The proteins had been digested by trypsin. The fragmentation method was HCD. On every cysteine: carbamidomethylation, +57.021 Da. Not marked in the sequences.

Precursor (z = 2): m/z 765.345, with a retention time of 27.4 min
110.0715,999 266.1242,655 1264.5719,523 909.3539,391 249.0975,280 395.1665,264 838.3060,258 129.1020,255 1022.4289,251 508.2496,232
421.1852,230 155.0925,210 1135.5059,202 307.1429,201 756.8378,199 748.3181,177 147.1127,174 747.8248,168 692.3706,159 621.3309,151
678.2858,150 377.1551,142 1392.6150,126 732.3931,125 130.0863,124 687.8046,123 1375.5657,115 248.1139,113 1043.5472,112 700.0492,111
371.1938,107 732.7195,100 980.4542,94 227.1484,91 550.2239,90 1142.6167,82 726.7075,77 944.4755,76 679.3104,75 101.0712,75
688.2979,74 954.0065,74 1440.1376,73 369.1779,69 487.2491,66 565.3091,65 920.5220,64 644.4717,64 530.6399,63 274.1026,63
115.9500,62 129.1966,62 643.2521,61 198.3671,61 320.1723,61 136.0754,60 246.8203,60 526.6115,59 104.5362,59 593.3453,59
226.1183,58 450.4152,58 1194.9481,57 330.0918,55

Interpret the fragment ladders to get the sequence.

The precursor at m/z 765.345, charge 2+, has a neutral mass of 1528.675 Da.

From the C-terminus, the y series, with water plus one proton (19.018) as its origin:
y1 147.1127: +128.0949 = K
y2 307.1429: +160.0302 = C(+57.02)
y3 421.1852: +114.0423 = N
y4 550.2239: +129.0387 = E
y5 678.2858: +128.0619 = Q
y6 838.3060: +160.0202 = C(+57.02)
y7 909.3539: +71.0479 = A
y8 1022.4289: +113.0750 = L/I
y10 1264.5719: +242.1430 = a gap consistent with E + L/I, or K + N
y11 1392.6150: +128.0431 = Q
From the final y ion to the whole peptide (MH+): 137.07 = H

b series, N-terminal end first, starting from the mass of a proton (1.007):
b2 266.1242: +265.1169 = a gap consistent with H + Q
b3 395.1665: +129.0423 = E
b4 508.2496: +113.0831 = L/I
b5 621.3309: +113.0813 = L/I
b6 692.3706: +71.0397 = A
b8 980.4542: +288.0836 = a gap consistent with C(+57.02) + Q

HQELLACQENCK matches; calculated mass 1528.676 Da. Telling L from I takes more than these masses.

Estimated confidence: high
Fragment assignments:
| m/z | ion |
|---|---|
| 101.0712 | Q immonium |
| 110.0715 | H immonium |
| 129.1020 | y1-H2O+ |
| 130.0863 | y1-NH3+ |
| 147.1127 | y1+ |
| 248.1139 | b2-H2O+ |
| 249.0975 | b2-NH3+ |
| 266.1242 | b2+ |
| 307.1429 | y2+ |
| 371.1938 | int(QEL) |
| 377.1551 | b3-H2O+ |
| 395.1665 | b3+ |
| 421.1852 | y3+ |
| 508.2496 | b4+ |
| 550.2239 | y4+ |
| 621.3309 | b5+ |
| 678.2858 | y5+ |
| 687.8046 | y11-H2O++ |
| 688.2979 | y11-NH3++ |
| 692.3706 | b6+ |
| 756.8378 | prec-NH3++ |
| 838.3060 | y6+ |
| 909.3539 | y7+ |
| 980.4542 | b8+ |
| 1022.4289 | y8+ |
| 1264.5719 | y10+ |
| 1392.6150 | y11+ |